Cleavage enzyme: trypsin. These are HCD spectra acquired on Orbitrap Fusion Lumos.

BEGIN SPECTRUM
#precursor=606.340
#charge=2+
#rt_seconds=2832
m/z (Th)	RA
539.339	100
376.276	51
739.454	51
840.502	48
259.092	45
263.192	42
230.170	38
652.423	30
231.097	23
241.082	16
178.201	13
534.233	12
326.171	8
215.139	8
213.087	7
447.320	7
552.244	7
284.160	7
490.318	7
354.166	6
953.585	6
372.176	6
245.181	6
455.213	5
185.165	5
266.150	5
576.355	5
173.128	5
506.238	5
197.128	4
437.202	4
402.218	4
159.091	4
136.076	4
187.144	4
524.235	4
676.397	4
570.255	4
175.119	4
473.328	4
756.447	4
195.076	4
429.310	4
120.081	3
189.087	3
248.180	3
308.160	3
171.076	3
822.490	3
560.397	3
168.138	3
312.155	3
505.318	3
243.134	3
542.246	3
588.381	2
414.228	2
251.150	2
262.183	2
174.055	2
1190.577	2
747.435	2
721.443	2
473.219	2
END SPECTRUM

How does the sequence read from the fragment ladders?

Precursor neutral mass is 1210.665 Da (m/z 606.340, charge state 2+).

Stepping through the y ions from the C-terminus, beginning from water plus a proton (19.018):
y1 376.276: +357.258 = K(+229.16)
y2 539.339: +163.063 = Y
y3 652.423: +113.084 = L/I
y4 739.454: +87.031 = S
y5 840.502: +101.048 = T
y6 953.585: +113.083 = L/I
Intact peptide (MH+) less the final y ion: 258.09 = a gap consistent with E + E

b series, N-terminal residue first, counted from a proton (1.007):
b2 259.092: +258.085 = a gap consistent with E + E
b3 372.176: +113.084 = L/I
b4 473.219: +101.043 = T

Reading, N- to C-terminus: <gap 258.085>LTSLYK(+229.16) (unresolved stretches are given as masses). L is written for L/I.

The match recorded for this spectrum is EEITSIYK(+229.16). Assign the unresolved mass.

258.085: EE, 258.085 by calculation
The whole peptide comes to 1210.665 Da, against 1210.665 measured.

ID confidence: near certain
Annotation:
y1: 376.276
y2: 539.339
y3: 652.423
y4: 739.454
y5: 840.502
y6: 953.585
b2: 259.092
b3: 372.176
b4: 473.219
y4-18: 721.443
y5-18: 822.490
b2-18: 241.082
b3-18: 354.166
b4-18: 455.213
b5-18: 542.246
a2: 231.097
int TS-18: 171.076
int IT-28: 187.144
int TS: 189.087
int IT-18: 197.128
int IT: 215.139
int EI: 243.134
imm(Y): 136.076
intact tag: 230.170